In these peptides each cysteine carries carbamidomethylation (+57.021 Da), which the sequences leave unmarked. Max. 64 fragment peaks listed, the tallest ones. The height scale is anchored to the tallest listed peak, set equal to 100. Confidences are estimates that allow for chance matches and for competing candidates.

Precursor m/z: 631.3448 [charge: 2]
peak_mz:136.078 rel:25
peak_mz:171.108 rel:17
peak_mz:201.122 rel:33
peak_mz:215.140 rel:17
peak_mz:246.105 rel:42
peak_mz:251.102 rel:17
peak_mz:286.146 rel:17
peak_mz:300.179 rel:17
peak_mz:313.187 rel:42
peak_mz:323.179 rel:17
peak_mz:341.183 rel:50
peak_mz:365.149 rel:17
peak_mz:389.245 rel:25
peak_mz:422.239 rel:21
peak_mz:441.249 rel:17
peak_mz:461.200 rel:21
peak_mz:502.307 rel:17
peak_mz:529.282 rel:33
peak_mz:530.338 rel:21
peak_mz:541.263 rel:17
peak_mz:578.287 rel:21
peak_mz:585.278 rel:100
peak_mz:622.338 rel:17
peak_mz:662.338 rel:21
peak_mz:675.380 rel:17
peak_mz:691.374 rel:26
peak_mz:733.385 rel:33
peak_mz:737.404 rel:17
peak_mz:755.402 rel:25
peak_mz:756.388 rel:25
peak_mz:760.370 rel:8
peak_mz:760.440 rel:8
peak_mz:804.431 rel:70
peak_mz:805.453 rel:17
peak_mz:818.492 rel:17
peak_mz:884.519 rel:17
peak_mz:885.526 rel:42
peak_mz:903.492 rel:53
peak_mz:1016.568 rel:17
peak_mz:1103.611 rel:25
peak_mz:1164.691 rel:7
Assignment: SASLVAACLIEK 99%
Molecular formula: C54H96N14O18S
Calculated monoisotopic mass: 1260.6748 Da
Precursor error: +0.2 ppm
Matched intensity: 32%
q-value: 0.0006
Organism: Cicer arietinum
Residues the ladder does not order: S1-A2, A7-C8, I10-K12
Peak annotations: 246.11 b3, 341.18 b4-H2O, 389.25 y3, 622.34 precursor-H2O(2+), 733.39 y6, 760.37 b8, 804.43 y7, 903.49 y8, 1016.57 y9, 1103.61 y10

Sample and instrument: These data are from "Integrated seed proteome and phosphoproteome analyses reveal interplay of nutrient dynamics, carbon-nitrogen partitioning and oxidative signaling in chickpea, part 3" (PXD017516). Source organism: Cicer arietinum. Phosphoproteome study of chickpea seeds across three sequential developmental phases (nutrient synthesis, accumulation and utilization), spanning the photoheterotrophic developing seed to mature and germinating seeds. TiO2-enriched phosphopeptides from each phase were analysed in triplicate. The proteins underwent trypsin digestion. MS instrument: TripleTOF 6600.